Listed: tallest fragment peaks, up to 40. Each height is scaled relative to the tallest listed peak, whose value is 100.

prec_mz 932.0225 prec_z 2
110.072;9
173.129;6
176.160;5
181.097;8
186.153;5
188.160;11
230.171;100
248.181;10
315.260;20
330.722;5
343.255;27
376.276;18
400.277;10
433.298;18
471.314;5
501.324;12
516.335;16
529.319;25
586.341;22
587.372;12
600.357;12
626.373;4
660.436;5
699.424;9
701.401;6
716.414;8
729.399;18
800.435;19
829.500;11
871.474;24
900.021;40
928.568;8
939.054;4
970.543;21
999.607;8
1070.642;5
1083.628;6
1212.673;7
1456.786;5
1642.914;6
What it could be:
* [TMT6plex]-IGEAEAAVIEAM[Oxidation]GK[TMT6plex] [high]
Molecular formula: C75[13C]8H141N17[15N]2O26S; Backbone bonds with an ion: 12 of 13; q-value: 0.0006; Protein match: Flotillin-2 (Flot2, Q60634); Protein positions: 322-335; Observed mass: 1862.030 Da; Order taken from the database: A11-M12
Annotated peaks:
110.072;9 unassigned
173.129;6 unassigned
176.160;5 unassigned
181.097;8 unassigned
186.153;5 unassigned
188.160;11 unassigned
230.171;100 tag ion
248.181;10 unassigned
315.260;20 a1
330.722;5 unassigned
343.255;27 b1
376.276;18 y1
400.277;10 b2
433.298;18 y2
471.314;5 unassigned
501.324;12 a3
516.335;16 y3-CH4SO
529.319;25 b3
586.341;22 unassigned
587.372;12 y4-CH4SO
600.357;12 b4
626.373;4 unassigned
660.436;5 unassigned
699.424;9 unassigned
701.401;6 a5
716.414;8 y5-CH4SO
729.399;18 b5
800.435;19 b6
829.500;11 y6-CH4SO
871.474;24 b7
900.021;40 parent-CH4SO^2
928.568;8 y7-CH4SO
939.054;4 unassigned
970.543;21 b8
999.607;8 y8-CH4SO
1070.642;5 y9-CH4SO
1083.628;6 b9
1212.673;7 b10
1456.786;5 y13-CH4SO
1642.914;6 unassigned

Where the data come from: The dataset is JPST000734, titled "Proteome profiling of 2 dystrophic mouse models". The material is from Mus musculus. Sample details: strain: C57BL/6 background; material: tibialis anterior muscle; health: mixed: healthy and Duchenne muscular dystrophy models; time: 80 weeks of age; multiplexed genotypes: wild type, mdx, mdx52 (3 mice each); fraction: IEF fraction 34. The enzyme used for digestion was trypsin. Tandem mass spectra were obtained on Q Exactive by means of HCD fragmentation.